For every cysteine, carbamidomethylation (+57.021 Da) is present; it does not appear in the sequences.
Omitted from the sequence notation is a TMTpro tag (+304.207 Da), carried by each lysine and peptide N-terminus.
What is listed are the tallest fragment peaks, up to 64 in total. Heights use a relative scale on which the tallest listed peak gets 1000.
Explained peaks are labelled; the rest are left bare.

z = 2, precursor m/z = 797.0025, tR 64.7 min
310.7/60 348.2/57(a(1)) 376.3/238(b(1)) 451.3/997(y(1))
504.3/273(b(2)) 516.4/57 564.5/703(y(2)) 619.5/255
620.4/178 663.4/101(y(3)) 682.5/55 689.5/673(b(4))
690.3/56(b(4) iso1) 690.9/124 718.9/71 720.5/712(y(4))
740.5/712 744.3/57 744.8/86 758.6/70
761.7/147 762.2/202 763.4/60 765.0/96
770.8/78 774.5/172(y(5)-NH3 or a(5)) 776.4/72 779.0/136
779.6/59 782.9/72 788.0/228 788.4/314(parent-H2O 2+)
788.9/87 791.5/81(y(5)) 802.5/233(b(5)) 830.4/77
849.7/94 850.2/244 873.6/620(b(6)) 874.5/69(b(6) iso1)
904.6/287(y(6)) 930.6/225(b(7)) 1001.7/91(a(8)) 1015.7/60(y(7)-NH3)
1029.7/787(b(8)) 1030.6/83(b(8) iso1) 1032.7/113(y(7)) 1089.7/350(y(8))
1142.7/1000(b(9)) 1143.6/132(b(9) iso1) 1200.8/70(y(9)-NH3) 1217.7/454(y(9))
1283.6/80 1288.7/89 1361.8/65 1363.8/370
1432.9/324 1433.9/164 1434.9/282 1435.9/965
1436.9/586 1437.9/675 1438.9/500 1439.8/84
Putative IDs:
* AQGQIAGVIK (confidence 0.99)
Modified residues: only the fixed ones; Chemical formula: C59[13C]14H127N15[15N]4O19; Protein: Repressor CsoR of the copZA operon (KY5_8082c, A0A291QMM9); Neutral mass: 1591.990 Da; Residues whose order the peaks leave open: none

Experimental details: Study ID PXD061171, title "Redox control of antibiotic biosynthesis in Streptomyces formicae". Species sampled: Streptomyces formicae. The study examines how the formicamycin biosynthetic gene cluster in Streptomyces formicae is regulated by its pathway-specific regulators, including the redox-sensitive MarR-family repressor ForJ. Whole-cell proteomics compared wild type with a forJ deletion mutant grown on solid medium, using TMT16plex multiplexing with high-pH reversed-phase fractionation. Sample details: material: whole-cell biomass; medium: SFM agar; time: 5 days growth. The digesting enzyme was trypsin. Note that the data were acquired on Orbitrap Eclipse with CID fragmentation. MS2 resolution: low (0.5 m/z tolerance).